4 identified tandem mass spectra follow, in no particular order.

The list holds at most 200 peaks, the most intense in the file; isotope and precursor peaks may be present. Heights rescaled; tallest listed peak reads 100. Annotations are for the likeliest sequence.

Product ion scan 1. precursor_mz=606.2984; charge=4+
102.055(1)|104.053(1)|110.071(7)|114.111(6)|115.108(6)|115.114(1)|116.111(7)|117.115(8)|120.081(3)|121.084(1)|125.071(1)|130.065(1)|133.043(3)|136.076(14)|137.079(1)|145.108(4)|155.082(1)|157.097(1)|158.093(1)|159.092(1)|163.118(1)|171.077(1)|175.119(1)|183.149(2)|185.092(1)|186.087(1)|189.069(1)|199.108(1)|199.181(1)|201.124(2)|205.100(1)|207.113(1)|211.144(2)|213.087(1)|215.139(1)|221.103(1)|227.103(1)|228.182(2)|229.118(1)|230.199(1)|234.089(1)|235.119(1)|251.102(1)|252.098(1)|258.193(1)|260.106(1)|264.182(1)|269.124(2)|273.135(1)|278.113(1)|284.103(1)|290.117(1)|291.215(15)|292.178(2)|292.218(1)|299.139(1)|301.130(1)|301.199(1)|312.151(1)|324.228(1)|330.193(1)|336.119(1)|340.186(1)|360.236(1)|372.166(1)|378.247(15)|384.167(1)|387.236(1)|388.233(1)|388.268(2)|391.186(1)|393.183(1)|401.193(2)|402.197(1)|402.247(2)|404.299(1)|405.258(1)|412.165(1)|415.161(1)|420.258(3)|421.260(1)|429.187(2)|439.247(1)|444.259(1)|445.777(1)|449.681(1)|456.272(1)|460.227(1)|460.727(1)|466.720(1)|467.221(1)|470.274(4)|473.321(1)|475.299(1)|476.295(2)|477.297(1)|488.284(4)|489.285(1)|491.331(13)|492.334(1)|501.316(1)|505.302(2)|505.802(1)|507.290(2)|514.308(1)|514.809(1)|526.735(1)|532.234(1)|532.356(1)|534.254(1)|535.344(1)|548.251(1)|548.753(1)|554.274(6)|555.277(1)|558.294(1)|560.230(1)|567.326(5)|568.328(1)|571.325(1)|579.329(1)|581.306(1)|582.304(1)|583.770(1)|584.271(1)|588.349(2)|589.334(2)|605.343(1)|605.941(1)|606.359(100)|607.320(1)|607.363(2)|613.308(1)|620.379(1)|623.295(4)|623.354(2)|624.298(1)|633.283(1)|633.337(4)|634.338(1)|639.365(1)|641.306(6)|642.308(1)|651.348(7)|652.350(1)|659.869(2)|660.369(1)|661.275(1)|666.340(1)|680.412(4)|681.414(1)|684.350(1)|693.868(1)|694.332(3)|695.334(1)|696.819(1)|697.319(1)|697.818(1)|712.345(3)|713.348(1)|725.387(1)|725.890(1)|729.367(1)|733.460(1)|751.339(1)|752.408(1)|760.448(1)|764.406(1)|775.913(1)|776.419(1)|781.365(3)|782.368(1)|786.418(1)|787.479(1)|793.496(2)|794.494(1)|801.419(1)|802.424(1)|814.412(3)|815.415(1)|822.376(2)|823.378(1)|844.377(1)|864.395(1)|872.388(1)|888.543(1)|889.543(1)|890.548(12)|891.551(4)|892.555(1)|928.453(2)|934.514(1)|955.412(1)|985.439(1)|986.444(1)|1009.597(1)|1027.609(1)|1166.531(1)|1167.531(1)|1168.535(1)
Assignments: y1 +K[iTRAQ4plex] 291.215 | y2 +E 420.258 | y3 +F 567.326 | y4 +L 680.412 | y5 +L 793.496 | y6 +P 890.548 | y6 2+ 445.777 | y7 +H 1027.609 | y7 2+ 514.308 | y10 2+ +GAY 659.869 | y11 2+ +M 725.387 | y12 2+ +T 775.913 | b1 +[iTRAQ4plex]-F 292.178 | b2 +F 439.247 | b3 +D 554.274 | b4 +S 641.306 | b5 +A 712.345 | y2-H2O 402.247 | y7-H2O 1009.597 | y7-H2O 2+ 505.302 | b4-H2O 623.295 | b5-H2O 694.332 | b7-H2O 955.412 | a1 264.182 | a4 613.308 | a5 684.350 | int PL-CO 183.149 | int MG 189.069 | int PL 211.144 | int HP 235.119 | int MGA 260.106 | int YH-CO 273.135 | int TMG 290.117 | int YH 301.130 | int PLL 324.228 | int AYH 372.166 | int GAYH 429.187 | immonium E 102.055 | immonium M 104.053 | immonium H 110.071 | immonium F 120.081 | immonium C(cam) 133.043 | immonium Y 136.076 | intact tag 145.108 | reporter ion 114.111 | reporter ion 115.108 | reporter ion 115.114 | reporter ion 116.111 | reporter ion 117.115 | immonium F isotope 121.084 | immonium Y isotope 137.079 | y1 isotope 292.218 | y2 isotope 421.260 | y7-H2O 2+ isotope 505.802 | y7 2+ isotope 514.809 | b3 isotope 555.277 | y3 isotope 568.328 | b4-H2O isotope 624.298 | b4 isotope 642.308 | y10 2+ isotope 660.369 | y4 isotope 681.414 | b5-H2O isotope 695.334 | b5 isotope 713.348 | y11 2+ isotope 725.890 | y12 2+ isotope 776.419 | y5 isotope 794.494 | y6 isotope 891.551 | y6 2nd isotope 892.555
Likeliest peptide: [iTRAQ4plex]-FFDSAC[Carbamidomethyl]TMGAYHPLLFEK[iTRAQ4plex]
Confidence in the match: very high
Explained intensity: 41% | Neutral mass: 2421.164 Da

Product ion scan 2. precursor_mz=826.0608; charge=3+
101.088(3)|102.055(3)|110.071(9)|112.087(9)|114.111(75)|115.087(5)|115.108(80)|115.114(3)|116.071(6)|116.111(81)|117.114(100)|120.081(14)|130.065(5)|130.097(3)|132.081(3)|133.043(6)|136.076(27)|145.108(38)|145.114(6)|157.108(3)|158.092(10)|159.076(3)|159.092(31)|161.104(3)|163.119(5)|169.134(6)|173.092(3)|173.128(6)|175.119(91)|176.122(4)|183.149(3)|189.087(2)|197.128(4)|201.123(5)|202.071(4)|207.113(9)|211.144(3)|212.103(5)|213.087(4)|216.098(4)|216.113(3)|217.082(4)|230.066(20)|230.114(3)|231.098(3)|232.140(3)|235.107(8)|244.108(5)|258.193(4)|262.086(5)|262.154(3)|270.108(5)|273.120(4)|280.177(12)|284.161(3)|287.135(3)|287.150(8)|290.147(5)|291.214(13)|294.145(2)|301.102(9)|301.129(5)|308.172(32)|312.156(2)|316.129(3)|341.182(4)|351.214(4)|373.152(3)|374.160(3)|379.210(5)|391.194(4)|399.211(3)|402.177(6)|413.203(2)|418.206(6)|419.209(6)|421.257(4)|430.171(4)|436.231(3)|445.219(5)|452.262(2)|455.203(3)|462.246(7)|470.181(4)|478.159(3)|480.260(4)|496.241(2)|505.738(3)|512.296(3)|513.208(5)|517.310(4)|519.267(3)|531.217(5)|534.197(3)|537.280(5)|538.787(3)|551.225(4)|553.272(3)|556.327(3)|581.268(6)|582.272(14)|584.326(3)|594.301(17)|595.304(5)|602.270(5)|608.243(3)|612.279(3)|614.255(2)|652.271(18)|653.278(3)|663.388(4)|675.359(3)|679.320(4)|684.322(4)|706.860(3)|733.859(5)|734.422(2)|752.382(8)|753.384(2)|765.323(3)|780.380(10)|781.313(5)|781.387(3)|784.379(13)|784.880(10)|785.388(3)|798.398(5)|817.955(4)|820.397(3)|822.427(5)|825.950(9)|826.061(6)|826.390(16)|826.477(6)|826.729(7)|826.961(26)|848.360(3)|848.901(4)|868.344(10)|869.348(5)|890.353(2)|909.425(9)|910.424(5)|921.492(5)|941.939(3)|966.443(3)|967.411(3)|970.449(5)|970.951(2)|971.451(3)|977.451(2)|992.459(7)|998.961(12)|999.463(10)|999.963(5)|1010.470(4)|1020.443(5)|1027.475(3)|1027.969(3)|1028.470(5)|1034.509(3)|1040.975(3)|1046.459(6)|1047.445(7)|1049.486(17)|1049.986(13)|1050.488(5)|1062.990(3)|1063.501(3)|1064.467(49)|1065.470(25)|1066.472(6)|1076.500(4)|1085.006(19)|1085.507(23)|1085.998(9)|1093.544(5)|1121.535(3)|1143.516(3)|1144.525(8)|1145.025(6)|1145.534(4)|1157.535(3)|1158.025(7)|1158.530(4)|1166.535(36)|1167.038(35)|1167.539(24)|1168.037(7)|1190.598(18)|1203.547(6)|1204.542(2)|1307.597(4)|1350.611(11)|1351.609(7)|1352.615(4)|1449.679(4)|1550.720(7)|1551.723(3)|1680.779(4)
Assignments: y1 +R 175.119 | y2 +D 290.147 | y3 +T 391.194 | y4 +C[Carbamidomethyl] 551.225 | y5 +T 652.271 | y6 +E 781.313 | y7 +S 868.344 | y8 +V 967.411 | y9 +P 1064.467 | y11 2+ +FR 684.322 | y12 2+ +V 733.859 | y13 2+ +T 784.379 | y14 2+ +E 848.901 | y15 2+ +W 941.939 | y16 2+ +G 970.449 | y17 2+ +G 998.961 | y18 2+ +T 1049.486 | y19 2+ +A 1085.006 | b1 +[iTRAQ4plex]-Y 308.172 | b2 +A 379.210 | b3 +T 480.260 | b4 +G 537.280 | b5 +G 594.301 | b6 +W 780.380 | b7 +E 909.425 | b8 +T 1010.470 | b11 2+ +VFR 706.860 | y1-H2O 157.108 | y1-NH3 158.092 | y2-NH3 273.120 | y4-NH3 534.197 | y9-H2O 1046.459 | y9-NH3 1047.445 | y10-NH3 1203.547 | y10-NH3 2+ 602.270 | y11-NH3 1350.611 | y12-NH3 1449.679 | y13-NH3 1550.720 | y18-NH3 2+ 1040.975 | y19-NH3 2+ 1076.500 | b3-H2O 462.246 | b4-H2O 519.267 | b8-H2O 992.459 | a1 280.177 | a2 351.214 | a3 452.262 | a6 752.382 | prec 3+ 826.061 | int TG 159.076 | int PV-CO 169.134 | int AT 173.092 | int TV-CO 173.128 | int SE-CO 189.087 | int PV 197.128 | int TV 201.123 | int ATG-H2O 212.103 | int ET-H2O 213.087 | int TGG 216.098 | int GW-CO 216.113 | int SE 217.082 | int ATG 230.114 | int ET 231.098 | int GW 244.108 | int TC[Carbamidomethyl] 262.086 | int PVS 284.161 | int ATGG 287.135 | int GGW 301.129 | int WE 316.129 | int GWE 373.152 | int TGGW 402.177 | int PVSE 413.203 | int GGWE 430.171 | int SETC[Carbamidomethyl] 478.159 | immonium E 102.055 | immonium R-NH3 112.087 | immonium F 120.081 | immonium C(cam) 133.043 | immonium Y 136.076 | immonium W 159.092 | intact tag 145.108 | reporter ion 114.111 | reporter ion 115.108 | reporter ion 115.114 | reporter ion 116.111 | reporter ion 117.114 | y1 isotope 176.122 | b5 isotope 595.304 | y5 isotope 653.278 | a6 isotope 753.384 | b6 isotope 781.387 | y13 2+ isotope 784.880 | y13 2+ 2nd isotope 785.388 | prec 3+ isotope 826.390 | prec 3+ 2nd isotope 826.729 | y7 isotope 869.348 | b7 isotope 910.424 | y16 2+ isotope 970.951 | y16 2+ 2nd isotope 971.451 | y17 2+ isotope 999.463 | y17 2+ 2nd isotope 999.963 | y18 2+ isotope 1049.986 | y18 2+ 2nd isotope 1050.488 | y9 isotope 1065.470 | y9 2nd isotope 1066.472 | y19 2+ isotope 1085.507 | y10-NH3 isotope 1204.542 | y11-NH3 isotope 1351.609 | y11-NH3 2nd isotope 1352.615 | y13-NH3 isotope 1551.723
Likeliest peptide: [iTRAQ4plex]-YATGGWETVFRPVSETC[Carbamidomethyl]TDR
Confidence in the match: very high
Explained intensity: 69% | Neutral mass: 2475.161 Da

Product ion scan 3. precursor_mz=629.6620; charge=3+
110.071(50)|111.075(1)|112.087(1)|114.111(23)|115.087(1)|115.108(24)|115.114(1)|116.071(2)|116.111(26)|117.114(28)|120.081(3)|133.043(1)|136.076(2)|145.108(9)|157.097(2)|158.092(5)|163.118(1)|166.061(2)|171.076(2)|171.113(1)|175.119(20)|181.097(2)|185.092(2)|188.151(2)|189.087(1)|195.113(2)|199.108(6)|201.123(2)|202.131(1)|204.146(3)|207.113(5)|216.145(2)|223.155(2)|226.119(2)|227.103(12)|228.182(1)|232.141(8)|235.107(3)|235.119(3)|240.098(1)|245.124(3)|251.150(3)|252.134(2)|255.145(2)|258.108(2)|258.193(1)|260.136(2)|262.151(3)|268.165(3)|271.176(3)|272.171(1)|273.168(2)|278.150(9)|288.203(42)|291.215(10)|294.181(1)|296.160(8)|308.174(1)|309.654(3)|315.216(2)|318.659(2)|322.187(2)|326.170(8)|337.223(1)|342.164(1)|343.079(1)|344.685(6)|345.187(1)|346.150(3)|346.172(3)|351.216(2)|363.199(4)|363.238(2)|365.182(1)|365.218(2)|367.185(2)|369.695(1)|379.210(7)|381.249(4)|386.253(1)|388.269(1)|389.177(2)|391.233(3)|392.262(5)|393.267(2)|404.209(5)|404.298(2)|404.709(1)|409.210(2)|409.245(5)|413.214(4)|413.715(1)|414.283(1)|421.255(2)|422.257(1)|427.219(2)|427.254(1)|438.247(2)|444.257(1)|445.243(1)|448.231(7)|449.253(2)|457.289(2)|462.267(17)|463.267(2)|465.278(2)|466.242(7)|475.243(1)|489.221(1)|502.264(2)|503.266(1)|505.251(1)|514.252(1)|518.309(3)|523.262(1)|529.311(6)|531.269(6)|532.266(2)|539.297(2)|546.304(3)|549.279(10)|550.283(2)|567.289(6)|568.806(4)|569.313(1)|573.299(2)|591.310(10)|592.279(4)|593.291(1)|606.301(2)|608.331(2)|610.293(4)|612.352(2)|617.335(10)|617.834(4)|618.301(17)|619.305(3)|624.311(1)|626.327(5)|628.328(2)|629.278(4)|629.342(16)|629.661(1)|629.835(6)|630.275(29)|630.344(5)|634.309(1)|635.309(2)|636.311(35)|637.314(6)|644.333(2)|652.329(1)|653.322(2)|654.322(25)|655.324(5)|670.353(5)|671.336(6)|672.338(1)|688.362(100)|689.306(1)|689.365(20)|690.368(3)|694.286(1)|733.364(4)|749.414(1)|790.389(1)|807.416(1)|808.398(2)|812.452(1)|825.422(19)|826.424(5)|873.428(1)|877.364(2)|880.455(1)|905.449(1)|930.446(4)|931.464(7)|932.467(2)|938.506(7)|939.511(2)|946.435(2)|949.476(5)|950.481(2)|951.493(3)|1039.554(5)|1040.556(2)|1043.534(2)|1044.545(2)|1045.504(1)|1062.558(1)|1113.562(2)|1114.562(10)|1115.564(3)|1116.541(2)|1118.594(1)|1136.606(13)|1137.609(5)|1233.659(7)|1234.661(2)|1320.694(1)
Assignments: y1 +R 175.119 | y2 +S 262.151 | y3 +T 363.199 | y4 +V 462.267 | y5 +E 591.310 | y5 2+ 296.160 | y6 +P 688.362 | y6 2+ 344.685 | y7 +H 825.422 | y7 2+ 413.214 | y8 +L 938.506 | y9 +T 1039.554 | y10 +P 1136.606 | y10 2+ 568.806 | y11 +P 1233.659 | y11 2+ 617.335 | y12 +S 1320.694 | b1 +[iTRAQ4plex]-S 232.141 | b2 +F 379.210 | b3 +S 466.242 | b4 +T 567.289 | b5 +S 654.322 | b8 +PPT 949.476 | b9 +L 1062.558 | y1-NH3 158.092 | y2-NH3 245.124 | y3-H2O 345.187 | y3-NH3 346.172 | y4-H2O 444.257 | y4-NH3 445.243 | y5-H2O 573.299 | y6-H2O 670.353 | y6-NH3 671.336 | y7-H2O 807.416 | y7-NH3 808.398 | y7-H2O 2+ 404.209 | y10-H2O 1118.594 | y11-H2O 2+ 608.331 | b3-H2O 448.231 | b4-H2O 549.279 | b5-H2O 636.311 | b6-H2O 733.364 | b8-H2O 931.464 | a1 204.146 | a2 351.216 | a3 438.247 | a4 539.297 | a5 626.327 | prec 3+ 629.661 | int SP-CO 157.097 | int ST-H2O 171.076 | int PT-CO 171.113 | int PT-H2O 181.097 | int SP 185.092 | int ST 189.087 | int PP 195.113 | int PT 199.108 | int VT 201.123 | int FS-CO 207.113 | int LH-CO 223.155 | int PE 227.103 | int FS 235.107 | int HP 235.119 | int LH 251.150 | int PEV 326.170 | int PPTL 409.245 | int PEVT 427.219 | int PTLH 449.253 | int PEVTS 514.252 | int PPTLH 546.304 | immonium H 110.071 | immonium R-NH3 112.087 | immonium F 120.081 | intact tag 145.108 | reporter ion 114.111 | reporter ion 115.108 | reporter ion 115.114 | reporter ion 116.111 | reporter ion 117.114 | immonium H isotope 111.075 | y7-H2O 2+ isotope 404.709 | y7 2+ isotope 413.715 | y4 isotope 463.267 | b4-H2O isotope 550.283 | y10 2+ isotope 569.313 | y11 2+ isotope 617.834 | b5-H2O isotope 637.314 | b5 isotope 655.324 | y6-NH3 isotope 672.338 | y6 isotope 689.365 | y6 2nd isotope 690.368 | y7 isotope 826.424 | b8-H2O isotope 932.467 | y8 isotope 939.511 | b8 isotope 950.481 | y9 isotope 1040.556 | y10 isotope 1137.609 | y11 isotope 1234.661
Likeliest peptide: [iTRAQ4plex]-SFSTSPPTLHPEVTSR
Confidence in the match: very high
Explained intensity: 69% | Neutral mass: 1885.964 Da

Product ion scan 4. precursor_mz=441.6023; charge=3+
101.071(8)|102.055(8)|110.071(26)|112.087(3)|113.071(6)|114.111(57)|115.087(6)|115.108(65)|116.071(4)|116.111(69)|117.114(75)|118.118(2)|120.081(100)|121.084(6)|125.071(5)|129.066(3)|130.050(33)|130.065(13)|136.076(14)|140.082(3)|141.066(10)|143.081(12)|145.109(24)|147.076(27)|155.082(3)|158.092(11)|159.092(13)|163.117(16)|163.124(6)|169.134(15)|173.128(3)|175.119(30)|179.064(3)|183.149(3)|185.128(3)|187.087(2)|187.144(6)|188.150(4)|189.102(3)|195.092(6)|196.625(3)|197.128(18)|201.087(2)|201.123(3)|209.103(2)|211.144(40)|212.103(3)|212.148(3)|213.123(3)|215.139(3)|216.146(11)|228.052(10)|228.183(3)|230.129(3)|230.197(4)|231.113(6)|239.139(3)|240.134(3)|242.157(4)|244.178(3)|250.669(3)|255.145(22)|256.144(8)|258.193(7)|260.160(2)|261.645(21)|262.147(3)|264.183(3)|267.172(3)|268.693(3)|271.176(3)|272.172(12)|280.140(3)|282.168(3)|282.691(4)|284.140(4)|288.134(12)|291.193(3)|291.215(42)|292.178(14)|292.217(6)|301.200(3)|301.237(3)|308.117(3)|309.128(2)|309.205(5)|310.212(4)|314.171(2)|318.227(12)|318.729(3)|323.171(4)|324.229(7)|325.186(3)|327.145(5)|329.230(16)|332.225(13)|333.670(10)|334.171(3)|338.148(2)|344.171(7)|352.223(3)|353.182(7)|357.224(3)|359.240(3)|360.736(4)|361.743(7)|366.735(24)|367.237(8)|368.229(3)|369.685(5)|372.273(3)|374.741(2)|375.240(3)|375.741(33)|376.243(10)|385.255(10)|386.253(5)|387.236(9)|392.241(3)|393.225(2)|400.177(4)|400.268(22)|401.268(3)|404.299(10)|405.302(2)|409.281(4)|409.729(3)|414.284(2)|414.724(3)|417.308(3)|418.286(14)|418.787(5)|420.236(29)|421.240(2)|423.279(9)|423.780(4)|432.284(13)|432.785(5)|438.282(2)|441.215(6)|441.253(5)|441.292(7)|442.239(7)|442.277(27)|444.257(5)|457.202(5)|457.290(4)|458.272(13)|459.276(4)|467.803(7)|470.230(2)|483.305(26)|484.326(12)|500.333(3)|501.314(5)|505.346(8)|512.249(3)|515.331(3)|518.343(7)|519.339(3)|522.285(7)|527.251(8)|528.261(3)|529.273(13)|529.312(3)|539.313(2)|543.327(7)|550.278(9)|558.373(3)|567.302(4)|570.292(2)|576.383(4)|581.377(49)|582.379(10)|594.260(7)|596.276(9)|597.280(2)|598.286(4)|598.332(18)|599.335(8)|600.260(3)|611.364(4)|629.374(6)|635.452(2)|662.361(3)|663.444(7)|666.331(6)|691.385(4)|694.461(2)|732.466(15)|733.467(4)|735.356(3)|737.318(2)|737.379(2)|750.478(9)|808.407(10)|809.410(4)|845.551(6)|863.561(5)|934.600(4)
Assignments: y1 +Q 147.076 | y2 +L 260.160 | b1 +[iTRAQ4plex]-K[iTRAQ4plex] 417.308 | b2 2+ +F 282.691 | b3 +V 663.444 | b3 2+ 332.225 | b4 +S 750.478 | b4 2+ 375.741 | b5 +L 863.561 | b5 2+ 432.284 | b6 +A 934.600 | b6 2+ 467.803 | y1-H2O 129.066 | y1-NH3 130.050 | b4-H2O 732.466 | b4-H2O 2+ 366.735 | b5-H2O 845.551 | b5-H2O 2+ 423.279 | a3 635.452 | int LAE 314.171 | immonium Q 101.071 | immonium E 102.055 | immonium F 120.081 | intact tag 145.109 | reporter ion 114.111 | reporter ion 115.108 | reporter ion 116.111 | reporter ion 117.114 | reporter ion isotope 118.118 | immonium F isotope 121.084 | b4-H2O 2+ isotope 367.237 | b4 2+ isotope 376.243 | b5-H2O 2+ isotope 423.780 | b5 2+ isotope 432.785 | b4-H2O isotope 733.467
Likeliest peptide: [iTRAQ4plex]-K[iTRAQ4plex]FVSLAELQ
Confidence in the match: very high
Explained intensity: 36% | Neutral mass: 1321.785 Da

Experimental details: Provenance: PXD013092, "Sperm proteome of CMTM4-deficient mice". The specimen is from Mus musculus. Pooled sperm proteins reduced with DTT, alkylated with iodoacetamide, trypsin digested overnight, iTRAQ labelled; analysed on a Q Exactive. The sample: material: sperm; itraq mix: Cmtm4 knockout and wild type. Proteins were proteolysed with trypsin. The experiment used Q Exactive as its mass spectrometer.